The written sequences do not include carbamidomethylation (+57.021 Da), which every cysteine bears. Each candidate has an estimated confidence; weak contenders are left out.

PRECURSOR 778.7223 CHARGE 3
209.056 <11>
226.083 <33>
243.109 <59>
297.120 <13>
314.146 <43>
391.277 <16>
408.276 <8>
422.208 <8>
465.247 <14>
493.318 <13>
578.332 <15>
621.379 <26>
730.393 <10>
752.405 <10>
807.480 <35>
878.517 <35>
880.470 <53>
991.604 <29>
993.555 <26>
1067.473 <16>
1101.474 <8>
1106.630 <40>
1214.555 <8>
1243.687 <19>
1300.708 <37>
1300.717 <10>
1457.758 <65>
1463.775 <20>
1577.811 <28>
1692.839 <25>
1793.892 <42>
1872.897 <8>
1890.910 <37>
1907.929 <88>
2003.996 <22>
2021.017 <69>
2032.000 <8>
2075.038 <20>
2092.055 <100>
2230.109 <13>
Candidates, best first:
- NQALNTDNYGHDLASVQALQR(+6): 99%
Calculated mass: 2333.1456 Da
Precursor mass error: -0.2 ppm
Matched intensity: 73%
Backbone bonds with an ion: 15 of 20
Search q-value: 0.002
Source protein: Spectrin alpha chain, non-erythrocytic 1 (SPTAN1, Q13813)
Measured neutral mass: 2333.145 Da
Order not fixed by the main ion series: N1-Q2, S15-V16, A18-R21
Fragment matches:
226.083: b2-NH3
243.109: b2
297.120: b3-NH3
314.146: b3
493.318: y4
621.379: y5
807.480: y7
878.517: y8
991.604: y9
1106.630: y10
1243.687: y11
1300.708: y12
1463.775: y13
1577.811: y14
1692.839: y15
1793.892: y16
1890.910: y17-NH3
1907.929: y17
2003.996: y18-NH3
2021.017: y18
2075.038: y19-NH3
2092.055: y19

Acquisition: Species: Homo sapiens. Proteolysis was carried out with trypsin. Analysis was carried out on Q Exactive HF-X. The software merged each recognised isotope cluster into one peak at charge 1.